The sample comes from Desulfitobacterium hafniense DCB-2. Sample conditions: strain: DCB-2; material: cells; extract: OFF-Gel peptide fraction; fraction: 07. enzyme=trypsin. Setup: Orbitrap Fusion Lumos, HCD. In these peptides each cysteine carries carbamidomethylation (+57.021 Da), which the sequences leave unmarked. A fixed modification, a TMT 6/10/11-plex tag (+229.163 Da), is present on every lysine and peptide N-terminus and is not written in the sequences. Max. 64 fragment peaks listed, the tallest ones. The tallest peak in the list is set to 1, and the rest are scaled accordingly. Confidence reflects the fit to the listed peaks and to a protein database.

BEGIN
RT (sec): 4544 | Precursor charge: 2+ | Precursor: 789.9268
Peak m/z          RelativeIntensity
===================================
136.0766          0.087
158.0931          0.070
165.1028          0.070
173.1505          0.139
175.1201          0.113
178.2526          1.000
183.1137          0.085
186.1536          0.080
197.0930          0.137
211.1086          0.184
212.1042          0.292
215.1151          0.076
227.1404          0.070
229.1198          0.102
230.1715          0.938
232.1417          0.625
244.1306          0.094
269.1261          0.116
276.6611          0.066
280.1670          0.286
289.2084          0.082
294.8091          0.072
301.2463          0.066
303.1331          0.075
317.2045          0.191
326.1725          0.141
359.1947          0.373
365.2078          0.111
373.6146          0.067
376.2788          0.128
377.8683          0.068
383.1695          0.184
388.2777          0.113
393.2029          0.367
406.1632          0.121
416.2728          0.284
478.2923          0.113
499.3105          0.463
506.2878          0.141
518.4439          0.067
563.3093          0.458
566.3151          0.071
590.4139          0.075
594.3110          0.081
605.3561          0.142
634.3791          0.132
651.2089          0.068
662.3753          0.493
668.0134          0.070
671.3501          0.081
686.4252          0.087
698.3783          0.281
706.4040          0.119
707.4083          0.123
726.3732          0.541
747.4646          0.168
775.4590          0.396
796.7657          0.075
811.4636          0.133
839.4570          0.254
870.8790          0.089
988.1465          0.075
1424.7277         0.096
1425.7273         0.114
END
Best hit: M[Dioxidation]IVTTTPNIDGR [90%]
Elemental formula: C63[13C]4H116N17[15N]O23S
Calculated monoisotopic mass: 1577.8286 Da
Explained intensity: 24%
Cleavages seen: 7 of 11
Precursor neutral mass: 1577.839 Da
Order taken from the database: P7-D10
Identified fragments: [(230.1715, "whole tag"), (232.1417, "y2"), (393.2029, "b1"), (605.3561, "b3"), (506.2878, "b2"), (706.4040, "b4"), (175.1201, "y1"), (478.2923, "a2"), (365.2078, "a1"), (671.3501, "y6"), (215.1151, "y2-NH3"), (158.0931, "y1-NH3")]